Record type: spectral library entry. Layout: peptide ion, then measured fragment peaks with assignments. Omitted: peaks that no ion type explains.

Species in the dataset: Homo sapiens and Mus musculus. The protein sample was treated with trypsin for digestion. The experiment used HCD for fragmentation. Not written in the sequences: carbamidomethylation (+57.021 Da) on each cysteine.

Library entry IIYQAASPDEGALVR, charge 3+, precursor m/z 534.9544
[1085.562, 22] = y11+
[1067.551, 7] = y11-H2O+
[1014.510, 10] = y10+
[943.482, 26] = y9+
[856.452, 73] = y8+
[838.442, 7] = y8-H2O+
[759.400, 91] = y7+
[747.403, 8] = b7+
[741.394, 8] = y7-H2O+
[736.380, 6] = y14-H2O++
[644.372, 77] = y6+
[626.360, 17] = y6-H2O+
[589.335, 28] = b5+
[572.303, 6] = b5-NH3+
[518.295, 15] = b4+
[515.329, 100] = y5+
[476.250, 13] = internal IYQA
[472.245, 11] = y9++
[458.309, 19] = y4+
[429.163, 8] = internal SPDE
[428.729, 70] = y8++
[419.725, 20] = y8-H2O++
[405.213, 15] = y12+++
[390.241, 6] = b3+
[387.270, 28] = y3+
[363.168, 23] = internal YQA
[342.130, 19] = internal PDE
[300.119, 12] = internal SPD
[292.129, 39] = internal YQ
[274.188, 23] = y2+
[271.139, 7] = internal QAA
[257.161, 9] = y2-NH3+
[245.077, 6] = internal DE
[242.150, 34] = internal GAL
[230.113, 10] = internal AAS
[227.175, 34] = b2+
[217.082, 16] = internal DE-CO
[213.087, 47] = internal PD
[200.103, 16] = internal QA
[199.180, 69] = a2+
[185.128, 10] = internal AL
[185.092, 13] = internal SP
[175.118, 51] = y1+
[159.076, 6] = internal AS
[158.093, 12] = y1-NH3+
[157.097, 7] = internal SP-CO
[136.075, 47] = imm. Y
[129.066, 8] = internal GA
Certainty: confident, 99%

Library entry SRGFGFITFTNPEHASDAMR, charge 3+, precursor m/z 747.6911
[1476.672, 5] = y13+
[1454.706, 24] = b13+
[1375.624, 6] = y12+
[1228.601, 68] = b11+
[1211.574, 7] = b11-NH3+
[1200.622, 10] = a11+
[1127.486, 20] = y10+
[1114.570, 20] = b10+
[1096.547, 9] = b10-H2O+
[1013.451, 100] = y9+
[995.441, 5] = y9-H2O+
[968.449, 6] = b18++
[932.933, 12] = b17++
[916.393, 18] = y8+
[866.452, 45] = b8+
[848.440, 20] = b8-H2O+
[796.388, 11] = b14++
[787.351, 65] = y7+
[765.406, 39] = b7+
[742.017, 46] = precursor-NH3+++
[741.683, 13] = precursor-H2O+++
[719.341, 15] = b13-NH3++
[688.312, 5] = y12++
[652.318, 24] = b6+
[650.292, 44] = y6+
[606.294, 6] = b11-NH3++
[579.255, 25] = y5+
[564.241, 10] = y10++
[557.789, 9] = b10++
[548.786, 7] = b10-H2O++
[507.227, 62] = y9++
[492.231, 5] = y4+
[458.702, 7] = y8++
[449.698, 6] = y8-H2O++
[433.733, 12] = b8++
[424.725, 15] = b8-H2O++
[394.180, 39] = y7++
[377.196, 27] = y3+
[364.163, 6] = internal PEH
[216.098, 5] = internal TN
[175.119, 19] = y1+
[120.081, 63] = imm. F
[110.071, 40] = imm. H
Certainty: confident, 99%

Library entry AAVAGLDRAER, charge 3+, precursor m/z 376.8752
[870.434, 12] = y8-NH3+
[799.403, 13] = y7-NH3+
[629.299, 7] = y5-NH3+
[529.291, 30] = y10++
[514.269, 3] = y4-NH3+
[493.772, 77] = y9++
[456.257, 2] = internal LDRA
[444.238, 100] = y8++
[435.723, 4] = y8-NH3++
[408.719, 29] = y7++
[400.207, 3] = y7-NH3++
[380.213, 2] = y6++
[375.196, 2] = y3+
[266.153, 18] = y4++
[242.149, 5] = b3+
[228.134, 3] = internal VAG
[175.119, 25] = y1+
[171.113, 10] = internal AV
[143.118, 23] = internal AV-CO
[143.081, 22] = b2+
[115.086, 39] = a2+
[112.087, 3] = imm. R-NH3
Certainty: confident, 99%